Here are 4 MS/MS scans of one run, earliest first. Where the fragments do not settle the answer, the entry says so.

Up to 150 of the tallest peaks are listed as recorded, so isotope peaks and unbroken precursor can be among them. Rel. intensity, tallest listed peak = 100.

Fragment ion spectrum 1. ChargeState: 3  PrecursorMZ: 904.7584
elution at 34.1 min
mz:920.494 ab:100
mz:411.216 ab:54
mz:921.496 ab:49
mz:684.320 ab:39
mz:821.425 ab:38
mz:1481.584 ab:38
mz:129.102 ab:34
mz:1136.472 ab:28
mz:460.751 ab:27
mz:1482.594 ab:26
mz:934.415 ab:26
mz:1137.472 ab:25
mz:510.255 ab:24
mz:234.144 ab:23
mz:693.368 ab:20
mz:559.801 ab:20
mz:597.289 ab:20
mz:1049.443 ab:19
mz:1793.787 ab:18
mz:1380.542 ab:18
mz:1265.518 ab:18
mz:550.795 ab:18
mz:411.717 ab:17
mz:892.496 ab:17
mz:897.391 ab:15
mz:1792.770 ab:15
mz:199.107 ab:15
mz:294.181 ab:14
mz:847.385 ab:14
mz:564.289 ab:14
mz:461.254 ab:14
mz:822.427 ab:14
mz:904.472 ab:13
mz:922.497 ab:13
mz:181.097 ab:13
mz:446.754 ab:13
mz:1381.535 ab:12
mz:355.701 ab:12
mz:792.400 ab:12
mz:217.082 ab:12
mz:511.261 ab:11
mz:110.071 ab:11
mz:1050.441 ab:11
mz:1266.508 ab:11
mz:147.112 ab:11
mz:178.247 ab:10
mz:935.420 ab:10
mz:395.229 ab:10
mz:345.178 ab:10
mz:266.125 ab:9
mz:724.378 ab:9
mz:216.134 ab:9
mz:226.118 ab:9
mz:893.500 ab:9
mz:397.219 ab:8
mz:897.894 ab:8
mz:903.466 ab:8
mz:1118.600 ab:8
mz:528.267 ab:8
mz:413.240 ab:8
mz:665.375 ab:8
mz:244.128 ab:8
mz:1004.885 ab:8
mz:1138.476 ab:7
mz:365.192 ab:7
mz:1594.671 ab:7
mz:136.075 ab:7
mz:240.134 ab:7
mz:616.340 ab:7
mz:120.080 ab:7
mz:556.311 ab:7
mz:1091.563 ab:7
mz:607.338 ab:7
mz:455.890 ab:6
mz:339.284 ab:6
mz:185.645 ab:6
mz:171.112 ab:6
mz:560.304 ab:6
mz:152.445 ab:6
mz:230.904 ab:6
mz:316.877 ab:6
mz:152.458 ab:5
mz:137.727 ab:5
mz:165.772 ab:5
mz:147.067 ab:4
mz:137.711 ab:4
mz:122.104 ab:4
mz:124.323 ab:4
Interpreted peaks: -
Matches: no reliable match
Precursor neutral mass: 2711.253 Da

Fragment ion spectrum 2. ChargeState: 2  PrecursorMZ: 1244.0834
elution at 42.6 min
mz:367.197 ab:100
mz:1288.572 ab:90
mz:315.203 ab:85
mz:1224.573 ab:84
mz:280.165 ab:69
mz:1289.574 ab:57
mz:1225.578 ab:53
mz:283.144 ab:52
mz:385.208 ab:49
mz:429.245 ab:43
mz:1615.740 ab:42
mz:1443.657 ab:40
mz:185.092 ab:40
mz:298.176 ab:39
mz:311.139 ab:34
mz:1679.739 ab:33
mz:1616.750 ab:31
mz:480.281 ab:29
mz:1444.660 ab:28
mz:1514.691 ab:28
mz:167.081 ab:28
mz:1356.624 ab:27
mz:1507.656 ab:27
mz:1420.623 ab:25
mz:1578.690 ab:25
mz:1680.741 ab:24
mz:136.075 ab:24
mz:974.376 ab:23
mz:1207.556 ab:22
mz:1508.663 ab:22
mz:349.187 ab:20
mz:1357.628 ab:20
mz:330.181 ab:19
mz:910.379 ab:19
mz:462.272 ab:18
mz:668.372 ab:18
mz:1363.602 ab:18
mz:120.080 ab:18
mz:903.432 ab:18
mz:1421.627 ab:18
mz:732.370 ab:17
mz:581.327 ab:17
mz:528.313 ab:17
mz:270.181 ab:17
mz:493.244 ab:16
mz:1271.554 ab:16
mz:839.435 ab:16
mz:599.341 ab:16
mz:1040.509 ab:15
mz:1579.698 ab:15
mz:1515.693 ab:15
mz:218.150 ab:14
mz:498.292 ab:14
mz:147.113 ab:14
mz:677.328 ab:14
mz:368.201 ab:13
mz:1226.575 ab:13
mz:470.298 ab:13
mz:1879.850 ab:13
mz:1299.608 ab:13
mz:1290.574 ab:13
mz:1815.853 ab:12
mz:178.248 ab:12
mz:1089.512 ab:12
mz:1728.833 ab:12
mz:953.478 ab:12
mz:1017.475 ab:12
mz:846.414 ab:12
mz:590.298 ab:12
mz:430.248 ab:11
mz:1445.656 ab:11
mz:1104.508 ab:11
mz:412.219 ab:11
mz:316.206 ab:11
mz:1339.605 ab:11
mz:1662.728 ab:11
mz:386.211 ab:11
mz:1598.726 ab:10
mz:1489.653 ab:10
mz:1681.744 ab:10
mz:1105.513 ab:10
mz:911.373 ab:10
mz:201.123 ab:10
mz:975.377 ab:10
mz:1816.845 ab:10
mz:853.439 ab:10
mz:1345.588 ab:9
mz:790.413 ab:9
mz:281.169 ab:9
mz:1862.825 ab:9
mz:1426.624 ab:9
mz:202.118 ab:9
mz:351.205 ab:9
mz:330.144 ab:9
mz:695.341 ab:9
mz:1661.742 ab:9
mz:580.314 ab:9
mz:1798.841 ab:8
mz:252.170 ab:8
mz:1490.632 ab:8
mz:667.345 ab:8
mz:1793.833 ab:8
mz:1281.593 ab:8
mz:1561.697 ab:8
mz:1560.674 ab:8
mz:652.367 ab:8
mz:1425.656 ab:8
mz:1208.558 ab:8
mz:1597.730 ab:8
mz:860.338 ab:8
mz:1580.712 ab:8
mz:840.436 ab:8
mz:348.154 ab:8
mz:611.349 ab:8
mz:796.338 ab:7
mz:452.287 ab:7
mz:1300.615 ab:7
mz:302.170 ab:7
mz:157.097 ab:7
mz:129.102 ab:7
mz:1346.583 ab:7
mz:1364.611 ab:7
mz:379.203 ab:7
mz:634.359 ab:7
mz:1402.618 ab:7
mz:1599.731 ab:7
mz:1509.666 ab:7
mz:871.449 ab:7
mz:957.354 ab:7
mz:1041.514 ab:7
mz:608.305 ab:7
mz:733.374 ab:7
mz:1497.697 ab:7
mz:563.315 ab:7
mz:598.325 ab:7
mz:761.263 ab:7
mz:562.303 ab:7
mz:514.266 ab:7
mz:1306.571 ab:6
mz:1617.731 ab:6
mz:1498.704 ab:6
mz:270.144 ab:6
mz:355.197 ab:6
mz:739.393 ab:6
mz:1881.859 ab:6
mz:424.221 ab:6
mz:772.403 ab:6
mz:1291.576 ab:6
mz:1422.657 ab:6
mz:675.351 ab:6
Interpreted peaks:
  147.11 y1 +K
  218.15 y2 +A
  315.20 y3 +P
  429.25 y4 +N
  528.31 y5 +V
  675.35 y6 +M(ox)
  732.37 y7 +G
  846.41 y8 +N
  903.43 y9 +G
  1017.48 y10 +N
  1104.51 y11 +S
  1306.57 y12 +W(ox)
  1363.60 y13 +G
  1420.62 y14 +G
  1507.66 y15 +S
  1578.69 y16 +A
  1679.74 y17 +T
  1879.85 y19 +SI
  311.14 b2 +FY
  608.31 b5 +PSL
  695.34 b6 +S
  129.10 y1-H2O
  201.12 y2-NH3
  298.18 y3-NH3
  412.22 y4-NH3
  611.35 y6-CH4SO
  668.37 y7-CH4SO
  839.44 y9-CH4SO
  953.48 y10-CH4SO
  1040.51 y11-CH4SO
  1288.57 y12-H2O
  1299.61 y13-CH4SO
  1345.59 y13-H2O
  1356.62 y14-CH4SO
  1402.62 y14-H2O
  1443.66 y15-CH4SO
  1489.65 y15-H2O
  1490.63 y15-NH3
  1514.69 y16-CH4SO
  1560.67 y16-H2O
  1615.74 y17-CH4SO
  1661.74 y17-H2O
  1662.73 y17-NH3
  1728.83 y18-CH4SO
  1815.85 y19-CH4SO
  1862.83 y19-NH3
  590.30 b5-H2O
  677.33 b6-H2O
  790.41 b7-H2O
  283.14 a2
  580.31 a5
  667.35 a6
  157.10 internal PS-CO
  167.08 internal PS-H2O
  185.09 internal PS
  302.17 internal SIT
  330.14 internal YPS-H2O
  348.15 internal YPS
  385.21 internal PSLS
  498.29 internal PSLSI
  599.34 internal PSLSIT
  120.08 immonium F
  136.08 immonium Y
  316.21 y3 iso1
  386.21 internal PSLS iso1
  430.25 y4 iso1
  733.37 y7 iso1
  840.44 y9-CH4SO iso1
  1041.51 y11-CH4SO iso1
  1105.51 y11 iso1
  1289.57 y12-H2O iso1
  1290.57 y12-H2O iso2
  1291.58 y12-H2O iso3
  1300.62 y13-CH4SO iso1
  1346.58 y13-H2O iso1
  1357.63 y14-CH4SO iso1
  1364.61 y13 iso1
  1421.63 y14 iso1
  1444.66 y15-CH4SO iso1
  1445.66 y15-CH4SO iso2
  1508.66 y15 iso1
  1509.67 y15 iso2
  1515.69 y16-CH4SO iso1
  1579.70 y16 iso1
  1580.71 y16 iso2
  1616.75 y17-CH4SO iso1
  1680.74 y17 iso1
  1681.74 y17 iso2
  1816.85 y19-CH4SO iso1
Matches:
- FYPSLSITASGGW(ox)SNGNGM(ox)VNPAK 0.75
Precursor neutral mass: 2486.152 Da

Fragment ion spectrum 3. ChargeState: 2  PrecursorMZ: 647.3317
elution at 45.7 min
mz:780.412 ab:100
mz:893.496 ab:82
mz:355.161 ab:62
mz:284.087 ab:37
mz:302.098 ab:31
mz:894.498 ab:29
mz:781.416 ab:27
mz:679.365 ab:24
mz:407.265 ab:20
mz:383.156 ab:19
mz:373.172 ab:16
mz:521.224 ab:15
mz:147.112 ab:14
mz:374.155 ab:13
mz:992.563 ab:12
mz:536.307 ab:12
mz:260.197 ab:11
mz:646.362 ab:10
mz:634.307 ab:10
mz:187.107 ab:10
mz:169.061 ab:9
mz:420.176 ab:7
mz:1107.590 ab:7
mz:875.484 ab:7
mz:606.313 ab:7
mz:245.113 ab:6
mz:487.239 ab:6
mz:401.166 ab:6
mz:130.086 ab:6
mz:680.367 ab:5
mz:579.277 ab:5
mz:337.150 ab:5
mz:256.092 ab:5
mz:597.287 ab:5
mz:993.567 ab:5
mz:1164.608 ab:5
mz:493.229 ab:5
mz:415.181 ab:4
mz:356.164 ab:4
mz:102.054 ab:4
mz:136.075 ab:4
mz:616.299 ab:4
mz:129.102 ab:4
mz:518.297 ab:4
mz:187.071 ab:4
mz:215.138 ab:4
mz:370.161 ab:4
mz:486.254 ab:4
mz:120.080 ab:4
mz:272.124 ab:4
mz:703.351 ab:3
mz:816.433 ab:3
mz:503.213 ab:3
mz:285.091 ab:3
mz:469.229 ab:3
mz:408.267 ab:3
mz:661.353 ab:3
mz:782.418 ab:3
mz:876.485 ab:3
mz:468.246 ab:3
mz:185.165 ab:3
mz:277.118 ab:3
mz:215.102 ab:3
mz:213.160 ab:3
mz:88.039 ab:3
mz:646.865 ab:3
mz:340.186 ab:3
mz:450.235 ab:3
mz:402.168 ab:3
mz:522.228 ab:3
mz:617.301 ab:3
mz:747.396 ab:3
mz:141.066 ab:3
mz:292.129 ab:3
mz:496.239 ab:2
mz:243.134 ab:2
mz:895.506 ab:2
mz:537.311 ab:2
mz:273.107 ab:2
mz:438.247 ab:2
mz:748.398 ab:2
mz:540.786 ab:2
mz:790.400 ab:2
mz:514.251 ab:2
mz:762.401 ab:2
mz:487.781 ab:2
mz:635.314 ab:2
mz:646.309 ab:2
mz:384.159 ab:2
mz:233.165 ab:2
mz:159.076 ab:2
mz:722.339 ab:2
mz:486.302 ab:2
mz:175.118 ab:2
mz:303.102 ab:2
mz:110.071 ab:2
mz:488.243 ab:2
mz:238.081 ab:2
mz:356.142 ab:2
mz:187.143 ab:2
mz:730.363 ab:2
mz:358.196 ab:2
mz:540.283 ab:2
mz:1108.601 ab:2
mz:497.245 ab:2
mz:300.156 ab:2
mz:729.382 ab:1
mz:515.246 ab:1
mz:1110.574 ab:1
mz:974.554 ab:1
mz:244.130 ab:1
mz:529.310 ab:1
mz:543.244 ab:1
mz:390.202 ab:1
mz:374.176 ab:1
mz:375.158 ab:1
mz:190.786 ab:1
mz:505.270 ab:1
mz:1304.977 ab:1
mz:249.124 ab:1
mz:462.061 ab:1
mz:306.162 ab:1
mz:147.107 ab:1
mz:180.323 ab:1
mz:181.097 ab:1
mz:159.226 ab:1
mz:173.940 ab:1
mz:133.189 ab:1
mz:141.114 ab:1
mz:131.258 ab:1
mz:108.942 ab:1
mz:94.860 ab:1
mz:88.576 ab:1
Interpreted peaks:
  147.11 y1 +K
  260.20 y2 +I
  407.27 y3 +F
  536.31 y4 +E
  679.37 y5 +E(me)
  340.19 y5^2
  780.41 y6 +T
  893.50 y7 +L
  992.56 y8 +V
  1107.59 y9 +D
  1164.61 y10 +G
  187.07 b2 +EG
  302.10 b3 +D
  401.17 b4 +V
  514.25 b5 +L
  129.10 y1-H2O
  130.09 y1-NH3
  518.30 y4-H2O
  661.35 y5-H2O
  762.40 y6-H2O
  875.48 y7-H2O
  438.25 y7-H2O^2
  974.55 y8-H2O
  487.78 y8-H2O^2
  169.06 b2-H2O
  284.09 b3-H2O
  383.16 b4-H2O
  496.24 b5-H2O
  597.29 b6-H2O
  102.05 a1
  159.08 a2
  373.17 a4
  486.25 a5
  185.17 internal VL-CO
  187.11 internal DV-CO
  187.14 internal LT-CO
  213.16 internal VL
  215.10 internal DV
  215.14 internal LT
  245.11 internal TE(me)
  249.12 internal EF-CO
  272.12 internal GDV
  273.11 internal E(me)E
  277.12 internal EF
  356.14 internal TE(me)E-H2O
  358.20 internal LTE(me)
  374.16 internal TE(me)E
  390.20 internal EFI
  402.17 internal E(me)EF-H2O
  420.18 internal E(me)EF
  487.24 internal LTE(me)E
  521.22 internal TE(me)EF
  88.04 immonium D
  120.08 immonium F
  285.09 b3-H2O iso1
  303.10 b3 iso1
  374.18 a4 iso1
  375.16 internal TE(me)E iso1
  384.16 b4-H2O iso1
  408.27 y3 iso1
  488.24 internal LTE(me)E iso1
  497.25 b5-H2O iso1
  522.23 internal TE(me)EF iso1
  537.31 y4 iso1
  680.37 y5 iso1
  781.42 y6 iso1
  782.42 y6 iso2
  876.49 y7-H2O iso1
  894.50 y7 iso1
  895.51 y7 iso2
  993.57 y8 iso1
  1108.60 y9 iso1
Matches:
- EGDVLTE(me)EFIK 0.90
Calculated mass: 1292.6500 Da
Precursor neutral mass: 1292.649 Da

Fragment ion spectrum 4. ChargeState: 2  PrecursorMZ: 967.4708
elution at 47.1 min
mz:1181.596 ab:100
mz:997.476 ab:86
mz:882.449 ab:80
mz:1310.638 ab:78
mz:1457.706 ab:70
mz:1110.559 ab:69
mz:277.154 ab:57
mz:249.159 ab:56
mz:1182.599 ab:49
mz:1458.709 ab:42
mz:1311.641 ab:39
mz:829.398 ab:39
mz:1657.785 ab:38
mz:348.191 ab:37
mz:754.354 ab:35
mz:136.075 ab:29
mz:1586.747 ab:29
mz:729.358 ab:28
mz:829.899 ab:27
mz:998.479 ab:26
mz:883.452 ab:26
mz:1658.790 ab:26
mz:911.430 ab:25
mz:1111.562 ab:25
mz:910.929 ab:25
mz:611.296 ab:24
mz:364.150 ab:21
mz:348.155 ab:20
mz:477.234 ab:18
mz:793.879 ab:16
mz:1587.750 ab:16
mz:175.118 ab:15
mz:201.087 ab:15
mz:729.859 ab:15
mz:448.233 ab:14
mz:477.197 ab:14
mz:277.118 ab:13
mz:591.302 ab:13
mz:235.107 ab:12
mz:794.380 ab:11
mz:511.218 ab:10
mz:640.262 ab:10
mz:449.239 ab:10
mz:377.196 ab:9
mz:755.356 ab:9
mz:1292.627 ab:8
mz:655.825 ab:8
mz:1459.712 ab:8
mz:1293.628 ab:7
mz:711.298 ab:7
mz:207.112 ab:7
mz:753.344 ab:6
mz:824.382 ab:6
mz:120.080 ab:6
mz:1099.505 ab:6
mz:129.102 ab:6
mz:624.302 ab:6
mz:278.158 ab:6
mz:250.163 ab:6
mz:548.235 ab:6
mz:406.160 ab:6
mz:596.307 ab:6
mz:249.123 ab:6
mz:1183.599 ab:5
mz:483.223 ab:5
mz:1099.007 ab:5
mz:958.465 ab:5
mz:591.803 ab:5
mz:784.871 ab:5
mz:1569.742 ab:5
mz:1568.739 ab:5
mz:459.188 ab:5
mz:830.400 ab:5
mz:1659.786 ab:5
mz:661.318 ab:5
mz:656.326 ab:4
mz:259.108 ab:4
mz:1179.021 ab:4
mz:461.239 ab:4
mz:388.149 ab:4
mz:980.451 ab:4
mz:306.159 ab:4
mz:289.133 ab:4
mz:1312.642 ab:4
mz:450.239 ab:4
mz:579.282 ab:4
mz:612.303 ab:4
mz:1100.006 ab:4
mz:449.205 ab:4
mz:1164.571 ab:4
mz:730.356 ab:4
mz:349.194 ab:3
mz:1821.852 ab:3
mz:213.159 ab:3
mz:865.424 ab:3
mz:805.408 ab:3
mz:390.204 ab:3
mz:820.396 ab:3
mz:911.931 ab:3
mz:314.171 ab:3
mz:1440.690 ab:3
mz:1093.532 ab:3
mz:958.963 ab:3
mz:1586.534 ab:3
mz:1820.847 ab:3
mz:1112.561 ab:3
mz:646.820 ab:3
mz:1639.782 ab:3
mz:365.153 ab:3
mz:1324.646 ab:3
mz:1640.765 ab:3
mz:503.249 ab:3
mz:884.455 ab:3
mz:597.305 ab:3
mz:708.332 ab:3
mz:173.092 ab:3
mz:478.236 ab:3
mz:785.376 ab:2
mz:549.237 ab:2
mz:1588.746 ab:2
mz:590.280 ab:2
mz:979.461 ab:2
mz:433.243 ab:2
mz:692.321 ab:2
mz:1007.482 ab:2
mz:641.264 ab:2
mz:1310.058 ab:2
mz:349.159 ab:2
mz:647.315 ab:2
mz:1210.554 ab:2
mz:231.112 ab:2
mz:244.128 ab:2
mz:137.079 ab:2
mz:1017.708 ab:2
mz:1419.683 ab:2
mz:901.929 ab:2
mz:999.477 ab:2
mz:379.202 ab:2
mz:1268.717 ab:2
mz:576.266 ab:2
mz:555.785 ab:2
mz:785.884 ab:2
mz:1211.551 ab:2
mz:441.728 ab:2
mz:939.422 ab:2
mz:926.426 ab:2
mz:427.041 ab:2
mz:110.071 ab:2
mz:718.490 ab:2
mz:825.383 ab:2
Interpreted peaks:
  175.12 y1 +R
  306.16 y2 +M
  377.20 y3 +A
  448.23 y4 +A
  611.30 y5 +Y
  754.35 y6 +E(me)
  882.45 y7 +K
  997.48 y8 +D
  1110.56 y9 +L
  555.79 y9^2
  1181.60 y10 +A
  591.30 y10^2
  1310.64 y11 +E
  655.83 y11^2
  1457.71 y12 +F
  729.36 y12^2
  1586.75 y13 +E
  793.88 y13^2
  1657.79 y14 +A
  829.40 y14^2
  1820.85 y15 +Y
  910.93 y15^2
  277.15 b2 +IY
  348.19 b3 +A
  477.23 b4 +E
  624.30 b5 +F
  753.34 b6 +E
  824.38 b7 +A
  289.13 y2-NH3
  865.42 y7-NH3
  979.46 y8-H2O
  980.45 y8-NH3
  1093.53 y9-NH3
  1164.57 y10-NH3
  1292.63 y11-H2O
  646.82 y11-H2O^2
  1440.69 y12-NH3
  1568.74 y13-H2O
  784.87 y13-H2O^2
  1639.78 y14-H2O
  1640.77 y14-NH3
  820.40 y14-H2O^2
  901.93 y15-H2O^2
  249.16 a2
  449.24 a4
  596.31 a5
  958.47 precursor-H2O^2
  173.09 internal AE-CO
  201.09 internal AE
  207.11 internal YA-CO
  235.11 internal YA
  244.13 internal DK
  249.12 internal EF-CO
  259.11 internal EF-H2O
  277.12 internal EF
  314.17 internal EAL
  348.16 internal AEF
  364.15 internal YAE
  388.15 internal EFE-H2O
  406.16 internal EFE
  449.21 internal E(me)YAA
  461.24 internal FEAL
  477.20 internal AEFE
  511.22 internal YAEF
  120.08 immonium F
  136.08 immonium Y
  137.08 immonium Y iso1
  250.16 a2 iso1
  278.16 b2 iso1
  349.16 internal AEF iso1
  349.19 b3 iso1
  365.15 internal YAE iso1
  450.24 a4 iso1
  478.24 b4 iso1
  591.80 y10^2 iso1
  597.31 a5 iso1
  612.30 y5 iso1
  656.33 y11^2 iso1
  729.86 y12^2 iso1
  730.36 y12^2 iso2
  755.36 y6 iso1
  785.38 y13-H2O^2 iso1
  785.88 y13-H2O^2 iso2
  794.38 y13^2 iso1
  825.38 b7 iso1
  829.90 y14^2 iso1
  830.40 y14^2 iso2
  883.45 y7 iso1
  884.46 y7 iso2
  911.43 y15^2 iso1
  911.93 y15^2 iso2
  958.96 precursor-H2O^2 iso1
  998.48 y8 iso1
  999.48 y8 iso2
  1111.56 y9 iso1
  1112.56 y9 iso2
  1182.60 y10 iso1
  1183.60 y10 iso2
  1293.63 y11-H2O iso1
  1311.64 y11 iso1
  1312.64 y11 iso2
  1458.71 y12 iso1
  1459.71 y12 iso2
  1569.74 y13-H2O iso1
  1587.75 y13 iso1
  1588.75 y13 iso2
  1658.79 y14 iso1
  1659.79 y14 iso2
  1821.85 y15 iso1
Matches:
- IYAEFEALDKE(me)YAAMR 0.90
Calculated mass: 1932.9291 Da
Precursor neutral mass: 1932.927 Da

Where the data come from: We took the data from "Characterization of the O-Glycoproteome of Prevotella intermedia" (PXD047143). The sample derives from Prevotella intermedia ATCC 25611 = DSM 20706. Conditions of this sample: strain: ATCC 25611. Protease used: trypsin. What were the spectra measured on? Orbitrap Fusion Lumos.